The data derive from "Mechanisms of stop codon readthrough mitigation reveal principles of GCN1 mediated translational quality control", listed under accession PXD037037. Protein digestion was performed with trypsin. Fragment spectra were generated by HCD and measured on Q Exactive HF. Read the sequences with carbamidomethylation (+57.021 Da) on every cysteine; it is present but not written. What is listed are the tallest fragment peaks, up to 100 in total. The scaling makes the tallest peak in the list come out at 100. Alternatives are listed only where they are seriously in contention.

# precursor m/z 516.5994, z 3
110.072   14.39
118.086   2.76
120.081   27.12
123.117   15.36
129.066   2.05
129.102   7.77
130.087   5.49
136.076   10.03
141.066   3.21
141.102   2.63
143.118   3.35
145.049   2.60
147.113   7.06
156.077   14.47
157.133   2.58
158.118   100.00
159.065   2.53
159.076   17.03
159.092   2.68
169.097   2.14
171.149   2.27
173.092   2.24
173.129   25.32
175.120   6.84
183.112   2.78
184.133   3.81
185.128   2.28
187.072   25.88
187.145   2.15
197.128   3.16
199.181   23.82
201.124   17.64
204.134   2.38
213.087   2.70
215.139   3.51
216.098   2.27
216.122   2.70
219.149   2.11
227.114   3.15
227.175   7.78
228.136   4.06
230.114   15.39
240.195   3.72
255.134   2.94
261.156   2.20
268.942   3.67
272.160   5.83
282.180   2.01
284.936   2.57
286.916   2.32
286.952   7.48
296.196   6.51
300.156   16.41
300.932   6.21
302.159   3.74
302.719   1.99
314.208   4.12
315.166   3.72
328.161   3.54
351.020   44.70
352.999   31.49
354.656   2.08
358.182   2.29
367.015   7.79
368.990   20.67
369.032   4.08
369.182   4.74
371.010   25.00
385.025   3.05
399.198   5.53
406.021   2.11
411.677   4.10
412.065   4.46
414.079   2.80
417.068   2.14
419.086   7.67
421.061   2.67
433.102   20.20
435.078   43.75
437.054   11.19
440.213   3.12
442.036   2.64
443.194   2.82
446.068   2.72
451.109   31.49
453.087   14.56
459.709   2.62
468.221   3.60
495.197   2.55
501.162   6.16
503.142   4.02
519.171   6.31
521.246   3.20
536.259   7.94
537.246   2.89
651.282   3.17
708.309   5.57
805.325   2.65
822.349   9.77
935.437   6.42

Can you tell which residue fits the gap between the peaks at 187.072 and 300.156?
Observed 113.084, residue mass 113.084, matched to leucine or isoleucine (L/I).

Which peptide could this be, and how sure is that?
DALLSIINGN(+0.98)HATAH - very strong, 98%

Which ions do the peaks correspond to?
m/z 187.072: b2
m/z 159.076: a2
m/z 300.156: b3
m/z 156.077: y1
m/z 110.072: imm H
m/z 822.349: y8
m/z 536.259: y5
m/z 935.437: y9
m/z 272.160: a3
m/z 708.309: y7
m/z 399.198: y4
m/z 411.677: y8++
m/z 468.221: y9++
m/z 328.161: y3
m/z 651.282: y6
m/z 227.114: y2
m/z 805.325: y8-NH3
m/z 459.709: y9-NH3++
m/z 354.656: y7++

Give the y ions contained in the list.
y1, y2, y3, y4, y5, y6, y7, y8 and y9.

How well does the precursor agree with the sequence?
A theoretical m/z of 516.5986 puts the error at +1.5 ppm.

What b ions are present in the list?
b2 and b3.